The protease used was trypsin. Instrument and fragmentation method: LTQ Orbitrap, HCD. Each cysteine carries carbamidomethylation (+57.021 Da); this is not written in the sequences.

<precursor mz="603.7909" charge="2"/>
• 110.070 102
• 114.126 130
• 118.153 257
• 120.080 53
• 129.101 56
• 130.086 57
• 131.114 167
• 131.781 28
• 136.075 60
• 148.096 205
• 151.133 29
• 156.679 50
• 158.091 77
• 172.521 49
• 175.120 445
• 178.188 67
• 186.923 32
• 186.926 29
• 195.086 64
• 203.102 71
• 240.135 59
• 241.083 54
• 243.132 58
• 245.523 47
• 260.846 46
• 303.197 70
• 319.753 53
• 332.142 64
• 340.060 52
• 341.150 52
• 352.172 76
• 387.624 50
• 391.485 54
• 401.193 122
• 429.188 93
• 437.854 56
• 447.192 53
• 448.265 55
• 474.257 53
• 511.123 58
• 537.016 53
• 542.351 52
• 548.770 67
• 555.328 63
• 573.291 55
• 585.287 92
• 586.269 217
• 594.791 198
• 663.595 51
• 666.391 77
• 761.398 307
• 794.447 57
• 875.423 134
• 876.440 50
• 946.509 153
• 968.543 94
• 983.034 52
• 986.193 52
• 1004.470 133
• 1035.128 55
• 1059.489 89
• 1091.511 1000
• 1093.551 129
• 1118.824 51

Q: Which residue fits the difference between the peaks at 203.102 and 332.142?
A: The spacing comes out at 129.040. That corresponds to glutamate (E), residue mass 129.043.

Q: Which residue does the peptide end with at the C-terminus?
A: Arginine, R.

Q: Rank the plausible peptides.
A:
#1 [Dimethyl]-SSENPNEVFR (high, 90%)

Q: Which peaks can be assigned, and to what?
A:
120.08 imm F
158.09 y1-NH3
175.12 y1
203.10 b2
332.14 b3
594.79 parent-H2O 2+
761.40 y6
875.42 y7
1004.47 y8
1091.51 y9

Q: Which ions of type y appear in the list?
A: y1, y6, y7, y8 and y9.

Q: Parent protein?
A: Ubiquitin carboxyl-terminal hydrolase 5 (Usp5, P56399), residues 453 to 462.

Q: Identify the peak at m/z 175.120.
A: Peak m/z 175.120 -> y1: the last residue (R), charge 1+.

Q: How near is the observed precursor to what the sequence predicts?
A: The calculated m/z comes out at 603.7911, for an error of -0.3 ppm.